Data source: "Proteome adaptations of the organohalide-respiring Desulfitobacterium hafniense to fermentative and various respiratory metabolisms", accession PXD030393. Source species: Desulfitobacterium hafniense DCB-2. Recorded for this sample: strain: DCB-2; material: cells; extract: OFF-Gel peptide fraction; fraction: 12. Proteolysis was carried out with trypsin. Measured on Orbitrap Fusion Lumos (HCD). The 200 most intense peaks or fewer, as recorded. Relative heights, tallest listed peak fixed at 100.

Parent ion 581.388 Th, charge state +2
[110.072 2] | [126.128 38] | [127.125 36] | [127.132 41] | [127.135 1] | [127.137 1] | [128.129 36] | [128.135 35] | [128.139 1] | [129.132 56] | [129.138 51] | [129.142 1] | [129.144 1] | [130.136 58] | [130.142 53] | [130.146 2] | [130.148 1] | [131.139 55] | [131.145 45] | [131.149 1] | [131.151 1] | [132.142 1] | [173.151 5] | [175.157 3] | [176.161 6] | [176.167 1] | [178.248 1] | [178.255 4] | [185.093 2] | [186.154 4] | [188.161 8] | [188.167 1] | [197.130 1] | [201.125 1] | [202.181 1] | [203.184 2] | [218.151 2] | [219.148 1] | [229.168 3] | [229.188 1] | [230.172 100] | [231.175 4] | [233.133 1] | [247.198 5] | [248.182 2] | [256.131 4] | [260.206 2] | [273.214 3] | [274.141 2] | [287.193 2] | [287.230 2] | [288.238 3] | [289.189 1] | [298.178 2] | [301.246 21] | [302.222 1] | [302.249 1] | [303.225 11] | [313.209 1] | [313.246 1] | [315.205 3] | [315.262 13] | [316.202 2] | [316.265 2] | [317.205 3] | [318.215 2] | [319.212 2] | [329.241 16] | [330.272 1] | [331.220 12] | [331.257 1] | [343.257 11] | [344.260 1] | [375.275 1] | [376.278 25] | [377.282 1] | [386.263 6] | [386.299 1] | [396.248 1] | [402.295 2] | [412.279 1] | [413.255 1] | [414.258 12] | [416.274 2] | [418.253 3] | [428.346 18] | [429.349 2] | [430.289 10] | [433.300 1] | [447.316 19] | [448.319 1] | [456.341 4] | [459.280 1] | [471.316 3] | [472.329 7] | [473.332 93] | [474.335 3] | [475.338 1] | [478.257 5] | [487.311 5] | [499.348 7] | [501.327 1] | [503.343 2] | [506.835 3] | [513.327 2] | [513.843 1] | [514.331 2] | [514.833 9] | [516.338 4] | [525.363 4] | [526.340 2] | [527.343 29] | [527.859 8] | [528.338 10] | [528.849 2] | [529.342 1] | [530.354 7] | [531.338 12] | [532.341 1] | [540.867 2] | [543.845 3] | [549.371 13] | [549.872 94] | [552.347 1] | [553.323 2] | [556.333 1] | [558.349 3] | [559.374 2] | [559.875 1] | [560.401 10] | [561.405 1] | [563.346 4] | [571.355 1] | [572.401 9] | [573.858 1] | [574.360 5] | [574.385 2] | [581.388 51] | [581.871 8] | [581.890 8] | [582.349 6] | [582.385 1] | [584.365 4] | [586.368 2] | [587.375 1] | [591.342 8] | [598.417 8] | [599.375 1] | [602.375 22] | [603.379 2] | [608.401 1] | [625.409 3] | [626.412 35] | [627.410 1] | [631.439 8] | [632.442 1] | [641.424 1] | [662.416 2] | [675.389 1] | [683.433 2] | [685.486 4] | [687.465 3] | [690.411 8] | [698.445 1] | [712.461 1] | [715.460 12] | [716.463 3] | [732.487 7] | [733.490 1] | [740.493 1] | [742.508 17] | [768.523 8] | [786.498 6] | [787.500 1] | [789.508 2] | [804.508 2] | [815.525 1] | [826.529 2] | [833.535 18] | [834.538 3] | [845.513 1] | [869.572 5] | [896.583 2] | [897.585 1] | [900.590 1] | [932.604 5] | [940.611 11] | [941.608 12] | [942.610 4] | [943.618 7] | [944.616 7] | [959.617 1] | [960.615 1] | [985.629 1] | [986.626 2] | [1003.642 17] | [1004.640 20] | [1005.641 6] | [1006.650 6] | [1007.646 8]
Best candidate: [+229.1629]-VTTAIAK[+229.1629]
ID confidence: 99%
Chemical formula: C47[13C]8H98N10[15N]2O14
Calculated mass: 1160.7535 Da
Share of listed intensity explained: 53%
Bonds covered: 6 of 6
Order not fixed by the main ion series: none
Peak labels:
- y1, 376.278
- y2, 447.316
- y3, 560.401
- y4, 631.439
- y5, 732.487
- y6, 833.535
- b1, 329.241
- b2, 430.289
- b3, 531.338
- b4, 602.375
- b5, 715.460
- b6, 786.498
- y6-H2O, 815.525
- b2-H2O, 412.279
- b3-H2O, 513.327
- b4-H2O, 584.365
- a1, 301.246
- a2, 402.295
- a3, 503.343
- a4, 574.385
- a5, 687.465
- precursor^2+, 581.388
- cleaved tag, 230.172
- reporter ion, 126.128
- reporter ion, 127.125
- reporter ion, 127.132
- reporter ion, 127.135
- reporter ion, 127.137
- reporter ion, 128.129
- reporter ion, 128.135
- reporter ion, 128.139
- reporter ion, 129.132
- reporter ion, 129.138
- reporter ion, 129.142
- reporter ion, 129.144
- reporter ion, 130.136
- reporter ion, 130.142
- reporter ion, 130.146
- reporter ion, 130.148
- reporter ion, 131.139
- reporter ion, 131.145
- reporter ion, 131.149
- reporter ion, 131.151
- cleaved tag 13C, 231.175
- a1 13C, 302.249
- y1 13C, 377.282
- y2 13C, 448.319
- b3-H2O 13C, 514.331
- b3 13C, 532.341
- y3 13C, 561.405
- precursor^2+ 13C, 581.890
- b4 13C, 603.379
- y4 13C, 632.442
- b5 13C, 716.463
- y5 13C, 733.490
- b6 13C, 787.500
- y6 13C, 834.538